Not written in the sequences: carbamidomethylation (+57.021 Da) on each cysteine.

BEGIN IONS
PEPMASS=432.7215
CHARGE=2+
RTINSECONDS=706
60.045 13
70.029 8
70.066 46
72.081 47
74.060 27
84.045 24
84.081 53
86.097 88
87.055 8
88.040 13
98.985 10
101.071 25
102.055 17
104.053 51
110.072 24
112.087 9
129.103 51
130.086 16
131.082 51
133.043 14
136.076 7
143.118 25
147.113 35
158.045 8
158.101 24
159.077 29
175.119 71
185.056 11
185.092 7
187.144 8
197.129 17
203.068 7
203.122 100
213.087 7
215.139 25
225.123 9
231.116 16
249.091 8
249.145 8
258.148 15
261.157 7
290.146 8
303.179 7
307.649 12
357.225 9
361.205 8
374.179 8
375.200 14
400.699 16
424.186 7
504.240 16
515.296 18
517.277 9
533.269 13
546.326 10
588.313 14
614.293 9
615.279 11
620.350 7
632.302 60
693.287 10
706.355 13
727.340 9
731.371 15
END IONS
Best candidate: SACSAIQK 90%
Molecular formula: C34H61N11O13S
Monoisotopic mass: 863.4171 Da
Mass error: +13.1 ppm
Matched intensity: 33%
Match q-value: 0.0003
Organism: Mus musculus
Precursor neutral mass: 863.428 Da
Fragment assignments: a1 = 60.045; immonium Q-17 = 84.045; immonium K-17 = 84.081; immonium L/I = 86.097; immonium Q = 101.071; y1-18 = 129.103; y1-17 = 130.086; a2 = 131.082; immonium C(cam) = 133.043; y1 = 147.113; b2 = 159.077; y2-17 = 258.148; y5 = 546.326; y6 = 706.355

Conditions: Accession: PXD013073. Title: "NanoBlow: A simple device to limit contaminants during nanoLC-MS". Organism(s): Mus musculus. Digestion: trypsin. Spectra were recorded on Q Exactive using HCD fragmentation.